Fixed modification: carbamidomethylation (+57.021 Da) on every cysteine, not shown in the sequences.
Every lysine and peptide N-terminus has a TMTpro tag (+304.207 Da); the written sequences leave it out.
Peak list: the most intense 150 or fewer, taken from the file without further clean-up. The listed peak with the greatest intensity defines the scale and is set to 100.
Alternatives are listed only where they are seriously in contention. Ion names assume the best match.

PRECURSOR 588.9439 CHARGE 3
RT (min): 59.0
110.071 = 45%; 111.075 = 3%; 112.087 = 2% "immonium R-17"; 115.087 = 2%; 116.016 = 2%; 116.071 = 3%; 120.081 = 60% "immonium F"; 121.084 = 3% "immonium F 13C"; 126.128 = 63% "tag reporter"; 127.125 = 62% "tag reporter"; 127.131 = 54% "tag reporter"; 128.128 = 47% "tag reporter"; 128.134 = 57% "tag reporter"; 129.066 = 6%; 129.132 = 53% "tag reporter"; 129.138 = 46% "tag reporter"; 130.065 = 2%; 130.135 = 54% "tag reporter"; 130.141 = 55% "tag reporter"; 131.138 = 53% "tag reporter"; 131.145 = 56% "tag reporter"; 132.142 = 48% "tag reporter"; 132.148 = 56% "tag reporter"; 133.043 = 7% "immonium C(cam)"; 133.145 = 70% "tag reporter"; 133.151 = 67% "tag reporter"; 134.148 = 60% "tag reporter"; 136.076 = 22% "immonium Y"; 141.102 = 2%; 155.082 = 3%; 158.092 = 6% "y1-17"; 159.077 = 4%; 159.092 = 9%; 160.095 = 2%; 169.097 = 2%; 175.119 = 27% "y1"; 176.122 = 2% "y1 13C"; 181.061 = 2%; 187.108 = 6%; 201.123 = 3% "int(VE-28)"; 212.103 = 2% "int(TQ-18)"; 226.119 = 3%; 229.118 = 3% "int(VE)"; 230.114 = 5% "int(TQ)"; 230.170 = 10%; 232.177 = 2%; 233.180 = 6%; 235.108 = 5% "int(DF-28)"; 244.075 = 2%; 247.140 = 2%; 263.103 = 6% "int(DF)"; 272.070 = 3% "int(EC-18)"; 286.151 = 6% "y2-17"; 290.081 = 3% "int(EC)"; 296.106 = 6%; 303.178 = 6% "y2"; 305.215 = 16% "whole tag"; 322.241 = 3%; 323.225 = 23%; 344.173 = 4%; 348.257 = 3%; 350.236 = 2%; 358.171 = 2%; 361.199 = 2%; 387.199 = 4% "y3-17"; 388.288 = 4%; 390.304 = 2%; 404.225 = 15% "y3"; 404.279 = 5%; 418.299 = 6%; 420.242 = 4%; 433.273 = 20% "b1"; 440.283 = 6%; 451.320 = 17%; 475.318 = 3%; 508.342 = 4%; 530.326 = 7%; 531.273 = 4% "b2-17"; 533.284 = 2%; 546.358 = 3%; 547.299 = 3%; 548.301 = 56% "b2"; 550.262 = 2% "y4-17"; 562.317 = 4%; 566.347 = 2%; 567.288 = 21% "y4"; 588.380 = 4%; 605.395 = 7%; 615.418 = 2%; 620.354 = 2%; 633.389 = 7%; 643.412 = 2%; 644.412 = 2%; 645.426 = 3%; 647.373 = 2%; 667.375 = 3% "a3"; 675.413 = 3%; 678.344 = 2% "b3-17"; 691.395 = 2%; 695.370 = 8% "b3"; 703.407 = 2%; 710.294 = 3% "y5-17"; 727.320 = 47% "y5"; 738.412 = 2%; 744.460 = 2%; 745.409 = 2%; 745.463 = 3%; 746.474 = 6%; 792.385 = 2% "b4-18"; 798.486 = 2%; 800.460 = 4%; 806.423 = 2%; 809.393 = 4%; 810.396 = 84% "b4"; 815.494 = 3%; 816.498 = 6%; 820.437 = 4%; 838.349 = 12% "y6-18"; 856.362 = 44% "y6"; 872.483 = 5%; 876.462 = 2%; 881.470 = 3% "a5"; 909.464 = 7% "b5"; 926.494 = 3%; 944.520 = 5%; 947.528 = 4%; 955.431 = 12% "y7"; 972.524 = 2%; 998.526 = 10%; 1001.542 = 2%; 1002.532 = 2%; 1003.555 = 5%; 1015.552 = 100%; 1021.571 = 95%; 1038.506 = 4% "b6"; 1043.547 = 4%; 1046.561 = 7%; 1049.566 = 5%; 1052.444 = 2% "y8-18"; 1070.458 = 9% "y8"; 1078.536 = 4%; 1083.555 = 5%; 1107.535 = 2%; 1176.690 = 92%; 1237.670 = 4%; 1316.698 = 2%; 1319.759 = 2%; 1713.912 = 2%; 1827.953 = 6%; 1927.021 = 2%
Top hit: QDFDVECYTQR (confidence 0.99)
Mods: only the fixed ones | Share of listed intensity explained: 68% | Bonds covered: 10 of 10

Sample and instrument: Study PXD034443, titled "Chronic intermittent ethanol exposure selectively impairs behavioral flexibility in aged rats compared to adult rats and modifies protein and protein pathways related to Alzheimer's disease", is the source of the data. Organism: Rattus norvegicus. Experimental condition: material: hippocampus; time: young adult (8 weeks old at start); tmt mix: ethanol gavage and water gavage rats; fraction: 12. Digestion of the proteins employed trypsin. Acquisition was done on Q Exactive HF.